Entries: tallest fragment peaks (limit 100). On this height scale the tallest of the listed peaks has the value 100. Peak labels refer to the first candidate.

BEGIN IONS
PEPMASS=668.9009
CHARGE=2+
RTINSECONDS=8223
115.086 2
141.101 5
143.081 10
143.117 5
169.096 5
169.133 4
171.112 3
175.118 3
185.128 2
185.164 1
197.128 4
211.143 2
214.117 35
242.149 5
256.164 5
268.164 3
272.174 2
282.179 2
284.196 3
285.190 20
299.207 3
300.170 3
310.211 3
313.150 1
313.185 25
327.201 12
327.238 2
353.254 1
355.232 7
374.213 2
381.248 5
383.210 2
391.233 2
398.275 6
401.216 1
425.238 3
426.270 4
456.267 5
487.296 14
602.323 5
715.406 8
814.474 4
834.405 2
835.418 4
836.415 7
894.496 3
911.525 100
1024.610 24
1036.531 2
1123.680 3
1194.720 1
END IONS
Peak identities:
115.09 → a2+
143.08 → b2+
143.12 → internal AV-CO
169.13 → internal PV-CO
171.11 → internal AV
175.12 → y1+
185.13 → internal LA
197.13 → internal PV
211.14 → internal LP
214.12 → b3+
242.15 → internal AAV
284.20 → internal AVL
285.19 → a4+
310.21 → internal VLP
313.19 → b4+
355.23 → internal AAVL
374.21 → y3+
381.25 → internal AVLP
398.28 → a5+
425.24 → internal PVLD
426.27 → b5+
456.27 → y8++
487.30 → y4+
602.32 → y5+
715.41 → y6+
814.47 → y7+
894.50 → y8-NH3+
911.53 → y8+
1024.61 → y9+
1123.68 → y10+
1194.72 → y11+
Call: AAAVLPVLDLAQR
Estimated confidence: almost certain
Elemental formula: C60H105N17O17 | Calculated mass: 1335.7874 Da | Precursor mass error: -0.1 ppm | Explained intensity: 83% | Bonds covered: 10 of 12 | Order taken from the database: A11-Q12

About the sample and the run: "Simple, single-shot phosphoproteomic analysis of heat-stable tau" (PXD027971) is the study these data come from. Species in the dataset: Macaca mulatta and Rattus norvegicus. The sample: material: dorsolateral prefrontal cortex; time: 19.5 years of age; age group: aged, low tau phosphorylation; extract: heat-stable fraction, total lysate (unenriched). Peptides were generated by digestion with trypsin. The measurements were made on Q Exactive.